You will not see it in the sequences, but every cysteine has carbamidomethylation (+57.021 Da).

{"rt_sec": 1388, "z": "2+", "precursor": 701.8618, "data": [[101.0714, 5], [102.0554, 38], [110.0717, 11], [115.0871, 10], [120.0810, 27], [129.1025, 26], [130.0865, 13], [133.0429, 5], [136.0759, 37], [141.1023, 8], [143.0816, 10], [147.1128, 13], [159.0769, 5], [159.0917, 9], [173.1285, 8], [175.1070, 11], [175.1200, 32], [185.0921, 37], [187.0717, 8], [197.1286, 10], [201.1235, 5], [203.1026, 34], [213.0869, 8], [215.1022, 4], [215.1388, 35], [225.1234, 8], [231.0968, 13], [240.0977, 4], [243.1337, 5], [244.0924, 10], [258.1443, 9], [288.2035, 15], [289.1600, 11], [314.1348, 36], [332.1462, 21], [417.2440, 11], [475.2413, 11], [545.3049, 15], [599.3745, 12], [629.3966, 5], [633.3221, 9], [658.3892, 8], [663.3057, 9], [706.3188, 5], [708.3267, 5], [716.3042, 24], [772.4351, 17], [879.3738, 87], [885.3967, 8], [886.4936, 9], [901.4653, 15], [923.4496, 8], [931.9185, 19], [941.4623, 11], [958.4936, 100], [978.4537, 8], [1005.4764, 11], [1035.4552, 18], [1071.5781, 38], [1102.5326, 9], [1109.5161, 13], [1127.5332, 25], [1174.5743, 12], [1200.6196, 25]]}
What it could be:
1. TTELGENLQELR (99%)
Mods: none
Elemental formula: C58H99N17O23
Theoretical neutral mass: 1401.7100 Da
Error: -0.7 ppm
Bond coverage: 10 of 11
Organism: Homo sapiens
Peak annotations:
imm(Q): 101.0714
imm(E): 102.0554
a2: 175.1070
y1: 175.1200
b2-H2O: 185.0921
b2: 203.1026
y2: 288.2035
b3-H2O: 314.1348
b3: 332.1462
y3: 417.2440
y4: 545.3049
y5: 658.3892
y6: 772.4351
y7: 901.4653
y8-NH3: 941.4623
y8: 958.4936
y9: 1071.5781
y10: 1200.6196

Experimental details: Sample organism: Homo sapiens. Sample conditions: run type: fraction series; strain: Hep3B; material: cells; health: hepatocellular carcinoma; method: Q Exactive, data-dependent LC-MS/MS; fraction: fraction 21. The peptide ions were fragmented by HCD.